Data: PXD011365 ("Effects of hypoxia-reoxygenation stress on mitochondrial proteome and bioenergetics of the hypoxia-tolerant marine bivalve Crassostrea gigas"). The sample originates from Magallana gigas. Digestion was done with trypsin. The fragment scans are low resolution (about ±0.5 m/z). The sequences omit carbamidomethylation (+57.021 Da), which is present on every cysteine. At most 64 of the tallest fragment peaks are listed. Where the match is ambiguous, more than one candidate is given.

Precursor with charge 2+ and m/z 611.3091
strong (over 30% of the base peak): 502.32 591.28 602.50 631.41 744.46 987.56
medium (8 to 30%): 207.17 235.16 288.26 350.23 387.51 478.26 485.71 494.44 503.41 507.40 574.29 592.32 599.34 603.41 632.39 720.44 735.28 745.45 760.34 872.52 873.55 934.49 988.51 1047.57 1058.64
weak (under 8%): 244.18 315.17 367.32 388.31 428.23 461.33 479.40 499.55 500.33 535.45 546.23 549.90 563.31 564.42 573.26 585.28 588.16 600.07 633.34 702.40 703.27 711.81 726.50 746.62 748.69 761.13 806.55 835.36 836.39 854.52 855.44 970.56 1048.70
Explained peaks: 207.17 = a2, 235.16 = b2, 288.26 = y2, 350.23 = b3, 387.51 = y3, 461.33 = b4-17, 478.26 = b4, 479.40 = b4 isotope, 494.44 = y8^2, 502.32 = y4, 503.41 = y4 isotope, 563.31 = a5, 573.26 = b5-18, 574.29 = b5-17, 591.28 = b5, 592.32 = b5 isotope, 602.50 = prec-18^2, 631.41 = y5, 632.39 = y5 isotope, 702.40 = b6-18, 720.44 = b6, 726.50 = y6-18, 744.46 = y6, 745.45 = y6 isotope, 835.36 = b7, 854.52 = y7-18, 855.44 = y7-17, 872.52 = y7, 873.55 = y7 isotope, 934.49 = b8, 970.56 = y8-17, 987.56 = y8, 988.51 = y8 isotope, 1047.57 = b9, 1048.70 = b9 isotope, 1058.64 = y9
Likeliest peptide: YADQLEDVLR (0.99)
Chemical formula: C53H84N14O19
Calculated monoisotopic mass: 1220.6037 Da
Explained intensity: 78%